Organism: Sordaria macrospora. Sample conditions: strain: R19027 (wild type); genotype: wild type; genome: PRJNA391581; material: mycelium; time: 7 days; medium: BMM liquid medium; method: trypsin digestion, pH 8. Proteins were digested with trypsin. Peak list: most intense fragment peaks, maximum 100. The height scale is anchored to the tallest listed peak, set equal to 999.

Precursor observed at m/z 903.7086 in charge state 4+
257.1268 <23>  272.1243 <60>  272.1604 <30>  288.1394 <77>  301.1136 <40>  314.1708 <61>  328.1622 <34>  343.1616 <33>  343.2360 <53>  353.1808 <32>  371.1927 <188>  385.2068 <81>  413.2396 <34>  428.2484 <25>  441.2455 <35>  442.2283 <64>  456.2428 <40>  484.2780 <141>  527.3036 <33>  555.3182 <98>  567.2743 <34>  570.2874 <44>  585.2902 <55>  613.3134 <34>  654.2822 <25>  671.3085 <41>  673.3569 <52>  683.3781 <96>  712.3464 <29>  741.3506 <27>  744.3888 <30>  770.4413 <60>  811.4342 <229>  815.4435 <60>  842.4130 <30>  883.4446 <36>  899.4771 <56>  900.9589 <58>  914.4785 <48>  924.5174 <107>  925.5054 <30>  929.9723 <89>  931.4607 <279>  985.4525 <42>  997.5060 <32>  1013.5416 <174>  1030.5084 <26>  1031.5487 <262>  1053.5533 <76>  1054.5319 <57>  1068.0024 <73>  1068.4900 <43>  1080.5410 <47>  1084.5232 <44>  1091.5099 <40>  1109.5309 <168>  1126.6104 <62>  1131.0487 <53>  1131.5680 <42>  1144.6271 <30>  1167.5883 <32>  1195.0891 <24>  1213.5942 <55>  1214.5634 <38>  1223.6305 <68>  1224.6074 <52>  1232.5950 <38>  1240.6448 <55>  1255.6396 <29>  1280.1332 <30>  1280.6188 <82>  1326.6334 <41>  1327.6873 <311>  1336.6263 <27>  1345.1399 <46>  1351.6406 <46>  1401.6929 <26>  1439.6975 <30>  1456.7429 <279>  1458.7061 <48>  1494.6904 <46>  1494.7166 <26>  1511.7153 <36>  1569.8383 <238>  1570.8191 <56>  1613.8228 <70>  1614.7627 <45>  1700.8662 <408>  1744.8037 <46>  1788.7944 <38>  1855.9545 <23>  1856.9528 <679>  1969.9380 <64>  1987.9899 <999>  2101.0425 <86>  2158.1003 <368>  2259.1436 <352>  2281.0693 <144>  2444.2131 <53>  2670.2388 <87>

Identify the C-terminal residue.
Lysine, symbol K.

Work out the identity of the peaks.
| m/z | ion |
|---|---|
| 343.2360 | y3+ +VPK |
| 770.4413 | y7+ |
| 899.4771 | y8+ +E |
| 1013.5416 | y9+ +N |
| 1126.6104 | y10+ +I |
| 1240.6448 | y11+ +N |
| 1327.6873 | y12+ +S |
| 1456.7429 | y13+ +E |
| 1569.8383 | y14+ +I |
| 1700.8662 | y15+ +M |
| 1856.9528 | y17+ +GV |
| 1987.9899 | y18+ +M |
| 2101.0425 | y19+ +I |
| 2158.1003 | y20+ +G |
| 2259.1436 | y21+ +T |
| 1280.1332 | y24++ +NGE |
| 371.1927 | b4+ |
| 484.2780 | b5+ +I |
| 555.3182 | b6+ +A |
| 683.3781 | b7+ +Q |
| 811.4342 | b8+ +Q |
| 924.5174 | b9+ +L |
| 1053.5533 | b10+ +E |
| 1167.5883 | b11+ +N |
| 1224.6074 | b12+ +G |
| 1511.7153 | b15+ +ETG |
| 441.2455 | y8-H2O++ |
| 1223.6305 | y11-NH3+ |
| 1439.6975 | y13-NH3+ |
| 842.4130 | y15-NH3++ |
| 2670.2388 | y25-H2O+ |
| 353.1808 | b4-H2O+ |
| 1336.6263 | b13-NH3+ |
| 1494.7166 | b15-NH3+ |
| 257.1268 | int. QQ |
| 272.1243 | int. AAE |
| 272.1604 | int. TGI |
| 288.1394 | int. MGV |
| 301.1136 | int. ENG |
| 314.1708 | int. AEI |
| 328.1622 | int. AQQ |
| 385.2068 | int. AAEI |
| 442.2283 | int. EIAQ |

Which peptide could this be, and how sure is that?
VAAEIAQQLENGETGIMGVMIESNINEGNQKVPK (confidence 99%)

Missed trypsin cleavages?
Missed cleavage count: 1; located after K31.

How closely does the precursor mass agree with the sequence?
The theoretical value, m/z 903.7066, yields a relative error of +2.3 ppm.